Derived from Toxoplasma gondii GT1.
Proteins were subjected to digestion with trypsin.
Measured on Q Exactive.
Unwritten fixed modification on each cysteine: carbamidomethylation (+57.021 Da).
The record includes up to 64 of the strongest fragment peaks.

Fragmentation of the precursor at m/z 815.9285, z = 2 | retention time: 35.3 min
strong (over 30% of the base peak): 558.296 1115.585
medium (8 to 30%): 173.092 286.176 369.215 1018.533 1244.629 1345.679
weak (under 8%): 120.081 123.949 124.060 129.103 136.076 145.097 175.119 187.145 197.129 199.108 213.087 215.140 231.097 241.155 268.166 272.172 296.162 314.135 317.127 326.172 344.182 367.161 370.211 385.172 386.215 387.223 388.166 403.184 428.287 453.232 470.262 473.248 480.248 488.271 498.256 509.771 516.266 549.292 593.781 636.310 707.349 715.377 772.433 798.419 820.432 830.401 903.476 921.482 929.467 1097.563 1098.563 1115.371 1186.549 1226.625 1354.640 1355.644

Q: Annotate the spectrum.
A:
- 136.076: Imm-Y
- 145.097: a2
- 173.092: b2
- 175.119: y1
- 187.145: LT-CO internal
- 197.129: LT-H2O internal
- 199.108: PT internal
- 213.087: TE-H2O internal
- 215.140: LT internal
- 231.097: TE internal
- 268.166: b3-H2O
- 286.176: b3
- 296.162: PPT internal
- 326.172: LTE-H2O internal
- 344.182: LTE internal
- 369.215: b4-H2O
- 386.215: y3
- 387.223: b4
- 473.248: y4
- 488.271: a5
- 498.256: b5-H2O
- 509.771: y9 2+
- 516.266: b5
- 549.292: y10-H2O 2+
- 558.296: y10 2+
- 636.310: y5
- 707.349: y6
- 820.432: y7
- 903.476: y8-H2O
- 921.482: y8
- 1018.533: y9
- 1098.563: y10-NH3
- 1115.585: y10
- 1226.625: y11-H2O
- 1244.629: y11
- 1345.679: y12

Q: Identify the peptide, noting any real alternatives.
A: TALTEPPTLAYSPNR
Probability: 0.99

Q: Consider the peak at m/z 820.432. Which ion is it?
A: At m/z 820.432: y7, corresponding to the last 7 residues (LAYSPNR), charge 1+.